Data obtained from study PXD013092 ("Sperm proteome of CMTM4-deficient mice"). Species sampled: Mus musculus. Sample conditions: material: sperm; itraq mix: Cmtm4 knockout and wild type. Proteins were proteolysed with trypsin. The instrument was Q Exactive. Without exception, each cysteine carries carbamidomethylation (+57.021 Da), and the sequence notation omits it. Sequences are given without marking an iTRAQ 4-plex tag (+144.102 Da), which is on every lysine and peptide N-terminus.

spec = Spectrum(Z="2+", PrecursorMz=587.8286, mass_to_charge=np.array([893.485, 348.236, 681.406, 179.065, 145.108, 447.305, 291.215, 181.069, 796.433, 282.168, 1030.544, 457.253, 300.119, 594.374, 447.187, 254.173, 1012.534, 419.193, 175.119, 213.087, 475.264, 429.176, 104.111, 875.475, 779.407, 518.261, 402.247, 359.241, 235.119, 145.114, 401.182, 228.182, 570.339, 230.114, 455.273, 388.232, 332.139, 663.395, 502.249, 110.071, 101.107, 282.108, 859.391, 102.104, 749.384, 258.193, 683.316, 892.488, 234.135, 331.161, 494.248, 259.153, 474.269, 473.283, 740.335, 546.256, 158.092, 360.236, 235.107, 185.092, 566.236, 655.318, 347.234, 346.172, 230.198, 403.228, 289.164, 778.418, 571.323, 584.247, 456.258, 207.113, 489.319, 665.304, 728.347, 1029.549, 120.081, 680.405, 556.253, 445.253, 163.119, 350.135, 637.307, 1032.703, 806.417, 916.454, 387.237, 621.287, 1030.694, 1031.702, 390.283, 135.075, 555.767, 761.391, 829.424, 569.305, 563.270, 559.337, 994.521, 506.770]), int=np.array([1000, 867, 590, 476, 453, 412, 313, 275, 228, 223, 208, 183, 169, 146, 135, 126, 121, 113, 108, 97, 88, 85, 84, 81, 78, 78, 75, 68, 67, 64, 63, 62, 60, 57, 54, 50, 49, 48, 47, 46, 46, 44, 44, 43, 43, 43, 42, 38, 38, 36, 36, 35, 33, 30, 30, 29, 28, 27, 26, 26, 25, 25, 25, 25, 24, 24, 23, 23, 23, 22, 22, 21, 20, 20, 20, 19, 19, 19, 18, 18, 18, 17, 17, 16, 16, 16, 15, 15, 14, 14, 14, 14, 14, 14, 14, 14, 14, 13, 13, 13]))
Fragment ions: 291.215 (y1 +K), 348.236 (y2 +G), 447.305 (y3 +V), 594.374 (y4 +F), 681.406 (y5 +S), 796.433 (y6 +D), 893.485 (y7 +P), 282.168 (b1 +H), 494.248 (b3 +PD), 728.347 (b5 +SF), 663.395 (y5-H2O), 778.418 (y6-H2O), 779.407 (y6-NH3), 875.475 (y7-H2O), 563.270 (b4-H2O), 254.173 (a1), 185.092 (internal PD-CO), 207.113 (internal SF-CO), 213.087 (internal PD), 235.107 (internal SF), 282.108 (internal PDS-H2O), 300.119 (internal PDS), 350.135 (internal DSF), 447.187 (internal PDSF), 546.256 (internal PDSFV), 110.071 (immonium H), 120.081 (immonium F), 145.108 (cleaved tag)
Putative IDs:
1. HPDSFVGK [99%]
Modified residues: only the fixed ones; Formula: C48[13C]6H83N13[15N]2O14; Mass error: +3.4 ppm; Matched intensity: 59%; Bond coverage: 7 of 7; From protein: Flavin-containing monooxygenase (Gm4846, B2RWH8); Position in protein: 179-186; Precursor neutral mass: 1173.643 Da; Residues the ladder does not order: none